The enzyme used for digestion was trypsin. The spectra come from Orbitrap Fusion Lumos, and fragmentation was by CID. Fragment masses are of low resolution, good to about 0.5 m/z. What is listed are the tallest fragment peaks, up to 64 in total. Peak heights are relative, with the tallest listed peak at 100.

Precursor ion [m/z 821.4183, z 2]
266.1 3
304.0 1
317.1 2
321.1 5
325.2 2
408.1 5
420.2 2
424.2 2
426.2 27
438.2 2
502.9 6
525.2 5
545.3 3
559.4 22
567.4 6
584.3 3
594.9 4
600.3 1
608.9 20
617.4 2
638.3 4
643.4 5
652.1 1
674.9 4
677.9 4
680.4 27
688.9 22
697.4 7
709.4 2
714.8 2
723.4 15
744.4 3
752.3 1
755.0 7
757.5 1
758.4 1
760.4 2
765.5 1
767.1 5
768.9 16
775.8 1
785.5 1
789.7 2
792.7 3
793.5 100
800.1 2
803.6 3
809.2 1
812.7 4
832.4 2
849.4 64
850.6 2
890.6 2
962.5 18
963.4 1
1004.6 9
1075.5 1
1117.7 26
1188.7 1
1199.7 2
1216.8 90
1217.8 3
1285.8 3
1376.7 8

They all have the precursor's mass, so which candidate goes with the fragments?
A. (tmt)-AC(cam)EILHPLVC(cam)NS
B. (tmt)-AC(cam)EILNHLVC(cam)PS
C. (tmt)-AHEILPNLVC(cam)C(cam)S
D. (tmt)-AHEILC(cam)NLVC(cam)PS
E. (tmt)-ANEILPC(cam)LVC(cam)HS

Select C ((tmt)-AHEILPNLVC(cam)C(cam)S). Series b and y, matched ions: 2 for A, 1 for B, 22 for C, 9 for D and 2 for E.

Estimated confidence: 99%
Peak identities:
y2 266.1
y3-18 408.1
y3 426.2
b2 438.2
b7^2+ 502.9
y4 525.2
b8^2+ 559.4
b3 567.4
b9^2+ 608.9
y5 638.3
b4 680.4
b10^2+ 688.9
b11^2+ 768.9
b5 793.5
y7-17 832.4
y7 849.4
b6 890.6
y8 962.5
y8 M+1 963.4
b7 1004.6
b8 1117.7
b9 1216.8
b9 M+1 1217.8
b10 1376.7